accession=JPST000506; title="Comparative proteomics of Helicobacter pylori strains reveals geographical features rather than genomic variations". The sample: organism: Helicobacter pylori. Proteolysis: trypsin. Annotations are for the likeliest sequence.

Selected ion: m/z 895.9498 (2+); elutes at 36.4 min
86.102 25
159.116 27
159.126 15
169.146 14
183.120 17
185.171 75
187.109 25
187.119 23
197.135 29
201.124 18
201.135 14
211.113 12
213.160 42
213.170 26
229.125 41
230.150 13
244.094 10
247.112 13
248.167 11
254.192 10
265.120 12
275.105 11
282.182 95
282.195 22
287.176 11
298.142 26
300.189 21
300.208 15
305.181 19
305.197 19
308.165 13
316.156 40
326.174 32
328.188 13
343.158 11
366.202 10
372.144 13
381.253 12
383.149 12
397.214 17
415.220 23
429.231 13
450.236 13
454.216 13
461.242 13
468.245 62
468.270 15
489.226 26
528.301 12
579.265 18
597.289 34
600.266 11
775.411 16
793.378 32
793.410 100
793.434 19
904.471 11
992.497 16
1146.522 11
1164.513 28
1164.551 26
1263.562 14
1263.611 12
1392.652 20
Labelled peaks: 305.181 [y3+]; 468.245 [y4+]; 597.289 [y5+]; 793.410 [y7+]; 461.242 [y8++]; 992.497 [y9+]; 1164.551 [y11+]; 1263.611 [y12+]; 1392.652 [y13+]; 213.160 [b2+]; 300.189 [b3+]; 528.301 [b5+]; 230.150 [y2-H2O+]; 287.176 [y3-H2O+]; 450.236 [y4-H2O+]; 579.265 [y5-H2O+]; 775.411 [y7-H2O+]; 1146.522 [y11-H2O+]; 282.182 [b3-H2O+]; 381.253 [b4-H2O+]; 159.116 [SV-CO internal]; 187.109 [SV internal]; 201.124 [IS internal]; 244.094 [GDA internal]; 308.165 [PVE-H2O internal]; 326.174 [PVE internal]; 328.188 [VEV internal]; 343.158 [VGDA internal]; 415.220 [SVEV internal]; 429.231 [ISVE internal]; 489.226 [PVEY internal]
Suggested sequence: VISVEVGDAQPVEYGTK (confident, 99%)
Formula: C79H127N19O28
Theoretical neutral mass: 1789.9098 Da
Precursor mass error: -13.8 ppm
Backbone bonds with an ion: 11 of 16
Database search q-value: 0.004
Residues whose order the peaks leave open: V1-I2, G7-D8, P11-V12, G15-K17